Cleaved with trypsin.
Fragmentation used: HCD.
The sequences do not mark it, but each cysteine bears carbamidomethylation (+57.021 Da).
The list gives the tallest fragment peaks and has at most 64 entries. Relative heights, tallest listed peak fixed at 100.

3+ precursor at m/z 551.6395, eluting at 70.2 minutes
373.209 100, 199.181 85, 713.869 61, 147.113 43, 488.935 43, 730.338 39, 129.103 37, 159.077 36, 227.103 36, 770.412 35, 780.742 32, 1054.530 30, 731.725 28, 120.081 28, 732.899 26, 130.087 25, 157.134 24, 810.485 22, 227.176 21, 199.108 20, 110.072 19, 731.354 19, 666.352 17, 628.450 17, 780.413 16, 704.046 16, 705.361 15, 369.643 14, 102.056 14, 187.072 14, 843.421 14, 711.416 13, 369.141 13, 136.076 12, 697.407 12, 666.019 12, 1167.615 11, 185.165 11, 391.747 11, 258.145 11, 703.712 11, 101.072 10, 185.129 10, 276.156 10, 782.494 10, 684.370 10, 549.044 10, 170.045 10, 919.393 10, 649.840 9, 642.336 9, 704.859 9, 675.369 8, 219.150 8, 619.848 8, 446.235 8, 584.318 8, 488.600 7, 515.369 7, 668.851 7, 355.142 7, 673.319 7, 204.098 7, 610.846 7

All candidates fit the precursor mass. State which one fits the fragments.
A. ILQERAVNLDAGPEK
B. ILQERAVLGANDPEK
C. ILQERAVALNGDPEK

Answer: B, ILQERAVLGANDPEK. Matched ions (b and y): 10 for A, 12 for B and 10 for C.

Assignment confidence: 99%
Peak assignments: 101.07 is immonium Q, 102.06 is immonium E, 129.10 is y1-H2O, 130.09 is y1-NH3, 147.11 is y1, 199.11 is PE-CO internal, 199.18 is a2, 227.10 is PE internal, 227.18 is b2, 258.15 is y2-H2O, 276.16 is y2, 373.21 is y3, 649.84 is y12++, 673.32 is y6, 704.86 is y13-H2O++, 705.36 is y13-NH3++, 711.42 is b6, 713.87 is y13++, 730.34 is y7, 770.41 is y14++, 782.49 is a7, 810.49 is b7, 843.42 is y8